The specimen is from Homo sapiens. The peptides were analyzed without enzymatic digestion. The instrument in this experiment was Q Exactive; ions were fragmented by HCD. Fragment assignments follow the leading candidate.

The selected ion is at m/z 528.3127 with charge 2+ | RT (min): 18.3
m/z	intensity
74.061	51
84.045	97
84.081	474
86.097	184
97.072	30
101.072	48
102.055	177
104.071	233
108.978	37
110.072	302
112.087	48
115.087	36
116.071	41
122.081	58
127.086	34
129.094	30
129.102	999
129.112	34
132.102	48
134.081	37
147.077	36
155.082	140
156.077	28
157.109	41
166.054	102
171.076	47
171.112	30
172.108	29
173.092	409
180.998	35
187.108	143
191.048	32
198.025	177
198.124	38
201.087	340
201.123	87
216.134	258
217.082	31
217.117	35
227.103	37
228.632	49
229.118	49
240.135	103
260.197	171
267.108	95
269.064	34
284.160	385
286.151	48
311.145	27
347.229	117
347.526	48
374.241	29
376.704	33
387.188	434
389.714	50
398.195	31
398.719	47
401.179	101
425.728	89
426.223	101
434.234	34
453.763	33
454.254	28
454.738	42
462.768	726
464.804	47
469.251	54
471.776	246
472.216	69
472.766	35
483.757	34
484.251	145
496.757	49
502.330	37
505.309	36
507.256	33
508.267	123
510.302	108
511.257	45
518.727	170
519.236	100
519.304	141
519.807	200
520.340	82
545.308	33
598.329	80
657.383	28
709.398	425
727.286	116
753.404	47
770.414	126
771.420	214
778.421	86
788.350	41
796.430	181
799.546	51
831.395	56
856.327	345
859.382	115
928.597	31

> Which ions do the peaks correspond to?
132.102 -> y1+; 260.197 -> y2+; 347.229 -> y3+; 286.151 -> b2+; 484.251 -> b4+; 709.398 -> b6+; 796.430 -> b7+; 398.719 -> b7++; 462.768 -> b8++; 778.421 -> b7-H2O+; 389.714 -> b7-H2O++; 453.763 -> b8-H2O++; 454.254 -> b8-NH3++; 129.112 -> a1+; 519.304 -> precursor-H2O++; 74.061 -> immonium T; 84.045 -> immonium E-H2O; 84.081 -> immonium K-NH3; 86.097 -> immonium L/I; 102.055 -> immonium E; 112.087 -> immonium R-NH3

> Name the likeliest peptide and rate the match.
#1 RETPPKSKL: strong

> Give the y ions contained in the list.
y1, y2 and y3.

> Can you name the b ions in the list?
b2, b4, b6, b7 and b8.

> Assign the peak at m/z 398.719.
The peak at m/z 398.719 comes from b7++, that is, the first 7 residues (RETPPKS), charge 2+.